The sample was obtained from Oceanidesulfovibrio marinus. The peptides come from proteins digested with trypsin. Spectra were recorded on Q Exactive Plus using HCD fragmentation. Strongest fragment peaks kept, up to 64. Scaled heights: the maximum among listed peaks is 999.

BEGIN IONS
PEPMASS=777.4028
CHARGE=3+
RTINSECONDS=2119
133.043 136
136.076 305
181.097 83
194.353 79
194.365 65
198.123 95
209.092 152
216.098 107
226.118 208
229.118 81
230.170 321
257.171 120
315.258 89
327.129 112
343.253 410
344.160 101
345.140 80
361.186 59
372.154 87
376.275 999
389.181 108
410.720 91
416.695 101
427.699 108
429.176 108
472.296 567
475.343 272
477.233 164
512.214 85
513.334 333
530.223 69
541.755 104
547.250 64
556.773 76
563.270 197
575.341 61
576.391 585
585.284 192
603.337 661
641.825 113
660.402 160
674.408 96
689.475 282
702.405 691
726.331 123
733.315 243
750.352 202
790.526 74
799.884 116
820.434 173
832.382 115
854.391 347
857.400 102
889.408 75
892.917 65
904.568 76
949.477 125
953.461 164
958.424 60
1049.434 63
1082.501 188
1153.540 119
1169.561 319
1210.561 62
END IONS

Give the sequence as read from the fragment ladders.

The 3+ precursor ion, m/z 777.4028, has neutral mass 2329.187 Da.

y series read C-terminus first; origin at water plus a proton (19.018):
y1 376.275: +357.257 = K(+229.16)
y2 475.343: +99.068 = V
y3 576.391: +101.048 = T
y4 689.475: +113.084 = L/I
y5 790.526: +101.051 = T
y6 904.568: +114.042 = N
The last y ion falls 1425.63 short of MH+, which corresponds to residues not identified by this step

b ladder, read from the N-terminal end, beginning with a proton (1.007):
b ion 563.270: +562.263 = a gap that fits M(+15.99) + W, after taking off the terminal +229.16 (order open)
b ion 726.331: +163.061 = Y
b ion 854.391: +128.060 = Q
b ion 953.461: +99.070 = V
b ion 1082.501: +129.040 = E
b ion 1153.540: +71.039 = A
b ion 1210.561: +57.021 = G

b 1210.561 plus y 904.568 differs from the neutral mass plus two protons by 216.07 = a gap that fits D + T, or E + S (order open)

Combined: <562.263>YQVEAG<216.07>NTLTVK[TMT6plex]. These steps give only the mass of each gap. Each L may be isoleucine.

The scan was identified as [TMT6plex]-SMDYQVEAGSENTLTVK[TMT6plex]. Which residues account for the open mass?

[TMT6plex]-SMD accounts for the 562.263 gap (calc. 562.262).
SE accounts for the 216.07 gap (calc. 216.075).
Calculated mass 2329.188 Da; observed 2329.187 Da.

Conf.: 99%
Peak assignments:
immonium Y 136.076
int. AGS 216.098
cleaved tag 230.170
int. ENT-18 327.129
int. ENT 345.140
y1 376.275
y2 475.343
b3 563.270
y3 576.391
y4 689.475
b4 726.331
y5 790.526
b5 854.391
y6 904.568
b6 953.461
b7 1082.501
b8 1153.540
b9 1210.561